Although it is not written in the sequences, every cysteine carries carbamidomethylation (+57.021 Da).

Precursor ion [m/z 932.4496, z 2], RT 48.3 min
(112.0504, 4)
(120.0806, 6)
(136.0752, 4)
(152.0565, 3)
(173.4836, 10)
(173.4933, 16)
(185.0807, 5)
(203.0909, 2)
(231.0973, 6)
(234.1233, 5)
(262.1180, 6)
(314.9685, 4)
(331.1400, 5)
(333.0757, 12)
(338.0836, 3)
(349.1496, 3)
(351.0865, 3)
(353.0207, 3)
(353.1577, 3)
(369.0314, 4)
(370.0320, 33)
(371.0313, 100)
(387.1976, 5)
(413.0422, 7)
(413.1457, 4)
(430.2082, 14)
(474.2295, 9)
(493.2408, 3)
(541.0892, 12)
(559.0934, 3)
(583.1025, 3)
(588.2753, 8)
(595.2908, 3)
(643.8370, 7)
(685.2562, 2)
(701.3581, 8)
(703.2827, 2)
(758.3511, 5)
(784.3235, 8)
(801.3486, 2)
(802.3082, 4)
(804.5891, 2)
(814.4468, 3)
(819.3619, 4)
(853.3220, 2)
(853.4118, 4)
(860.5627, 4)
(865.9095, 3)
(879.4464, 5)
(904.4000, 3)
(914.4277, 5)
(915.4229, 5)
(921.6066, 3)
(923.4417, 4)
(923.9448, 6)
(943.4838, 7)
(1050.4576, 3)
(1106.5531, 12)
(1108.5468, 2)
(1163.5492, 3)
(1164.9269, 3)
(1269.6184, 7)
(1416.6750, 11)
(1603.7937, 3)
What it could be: {"NFSVFYYEILNSPDR": "99%"}
Chemical formula: C87H122N20O26
Monoisotopic mass: 1862.8839 Da
Bond coverage: 11 of 14
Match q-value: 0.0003
Measured neutral mass: 1862.885 Da
Order not shown by the fragments: N1-F2, P13-R15
Assigned peaks: 430.2082 b4-H2O, 1106.5531 y9, 1416.6750 y11, 474.2295 y4, 588.2753 y5, 701.3581 y6, 943.4838 y8, 1269.6184 y10, 923.9448 parent-NH3++, 262.1180 b2, 120.0806 imm F, 331.1400 b3-H2O, 234.1233 a2, 387.1976 y3, 758.3511 b6, 136.0752 imm Y, 923.4417 parent-H2O++, 1050.4576 b8, 595.2908 b5, 814.4468 y7, 1163.5492 b9, 904.4000 b7-NH3, 349.1496 b3

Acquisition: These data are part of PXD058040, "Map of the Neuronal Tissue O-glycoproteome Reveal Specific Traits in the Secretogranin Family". Species of origin: Homo sapiens. Sample conditions: strain: SH-SY5Y; material: conditioned culture medium (secretome); genotype: wild type; medium: serum-free RPMI. The peptides come from proteins digested with trypsin. Data were collected with HCD fragmentation on Orbitrap Fusion.